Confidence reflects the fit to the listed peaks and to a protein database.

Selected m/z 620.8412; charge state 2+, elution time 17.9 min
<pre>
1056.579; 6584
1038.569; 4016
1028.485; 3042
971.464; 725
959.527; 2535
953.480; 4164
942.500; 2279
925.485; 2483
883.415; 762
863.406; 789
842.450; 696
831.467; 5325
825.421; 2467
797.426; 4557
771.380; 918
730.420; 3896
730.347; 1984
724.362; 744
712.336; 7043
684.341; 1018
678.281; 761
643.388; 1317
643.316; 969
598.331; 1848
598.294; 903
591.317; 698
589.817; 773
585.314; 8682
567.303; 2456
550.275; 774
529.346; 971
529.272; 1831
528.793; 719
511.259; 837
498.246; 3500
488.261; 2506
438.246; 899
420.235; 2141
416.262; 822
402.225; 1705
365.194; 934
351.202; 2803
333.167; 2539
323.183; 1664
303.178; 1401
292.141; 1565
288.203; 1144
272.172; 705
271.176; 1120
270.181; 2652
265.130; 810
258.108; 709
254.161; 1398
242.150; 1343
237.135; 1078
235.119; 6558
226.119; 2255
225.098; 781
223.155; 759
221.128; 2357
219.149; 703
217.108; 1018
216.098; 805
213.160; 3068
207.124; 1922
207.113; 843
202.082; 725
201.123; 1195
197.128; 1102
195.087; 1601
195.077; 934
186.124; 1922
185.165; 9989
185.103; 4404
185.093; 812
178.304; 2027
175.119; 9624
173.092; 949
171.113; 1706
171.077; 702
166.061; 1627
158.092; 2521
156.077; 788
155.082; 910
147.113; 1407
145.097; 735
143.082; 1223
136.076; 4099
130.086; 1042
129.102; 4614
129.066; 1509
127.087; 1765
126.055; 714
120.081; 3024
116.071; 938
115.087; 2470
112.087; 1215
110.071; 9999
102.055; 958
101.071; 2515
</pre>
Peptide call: (+27.99)-RPQTSNIQIR
Confidence: highly likely
Mods: formylation on the N-terminus | Precursor error: -0.4 ppm | Intensity explained: 36% | Bonds covered: 9 of 9 | Source protein: Basement membrane-specific heparan sulfate proteoglycan core protein (O3P69_003490, A0AAW0UMJ9) | Species: Scylla paramamosain | Order taken from the database: none
Fragment assignments: y1+ at 175.12 | b6+ at 712.34 | y9+ at 1056.58 | y7+ at 831.47 | a7+ at 797.43 | b1+ at 185.10 | b8+ at 953.48 | y9-H2O+ at 1038.57 | y6+ at 730.42 | y8+ at 959.53 | y1-NH3+ at 158.09 | imm. Q at 101.07 | a8+ at 925.49 | b7+ at 825.42 | y8-NH3+ at 942.50 | a2+ at 254.16 | y5+ at 643.39 | imm. R-NH3 at 112.09 | y2+ at 288.20 | y2-NH3+ at 271.18 | a6+ at 684.34 | y4+ at 529.35 | b5+ at 598.29 | b4+ at 511.26 | y3+ at 416.26 | b2-NH3+ at 265.13 | y9++ at 528.79

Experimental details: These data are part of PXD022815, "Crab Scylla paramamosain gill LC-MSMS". Sample organism: Scylla paramamosain. Peptides were produced with trypsin as the protease. The measurements used Orbitrap Fusion Lumos as the mass spectrometer and HCD for fragmentation.